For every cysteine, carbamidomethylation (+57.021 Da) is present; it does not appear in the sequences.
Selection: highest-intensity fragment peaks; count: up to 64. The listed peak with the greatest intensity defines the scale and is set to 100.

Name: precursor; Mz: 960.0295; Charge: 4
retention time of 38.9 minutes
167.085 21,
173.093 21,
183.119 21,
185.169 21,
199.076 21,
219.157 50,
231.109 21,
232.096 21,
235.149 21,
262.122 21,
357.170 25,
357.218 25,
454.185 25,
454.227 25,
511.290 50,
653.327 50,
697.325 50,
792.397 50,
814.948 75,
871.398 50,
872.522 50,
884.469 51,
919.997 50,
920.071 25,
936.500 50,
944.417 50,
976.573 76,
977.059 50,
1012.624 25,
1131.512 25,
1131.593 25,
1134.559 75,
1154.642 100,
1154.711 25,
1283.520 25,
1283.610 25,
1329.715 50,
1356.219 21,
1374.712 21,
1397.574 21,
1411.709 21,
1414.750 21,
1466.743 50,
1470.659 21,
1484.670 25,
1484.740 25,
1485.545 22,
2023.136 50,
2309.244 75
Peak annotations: 872.522 is y8, 511.290 is y14+++, 814.948 is y15++ +P, 976.573 is y18++ +IPL, 2023.136 is y19 +A, 1154.642 is y22++ +GDL, 792.397 is b7, 1329.715 is b12, 357.218 is internal-VSLG
Ranked matches:
* SKNFTVDPEVIVSLGDLAIPLPTKSEDVPETIATLK 60%
* something unlisted 40%
Neutral mass: 3836.089 Da

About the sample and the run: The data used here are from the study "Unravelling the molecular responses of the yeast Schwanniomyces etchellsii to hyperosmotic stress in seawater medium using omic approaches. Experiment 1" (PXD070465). Experimental condition: organism: Schwanniomyces etchellsii; strain: CECT 11406; material: yeast cells. The proteins were cleaved with trypsin. Mass spectrometer used: TripleTOF 6600+.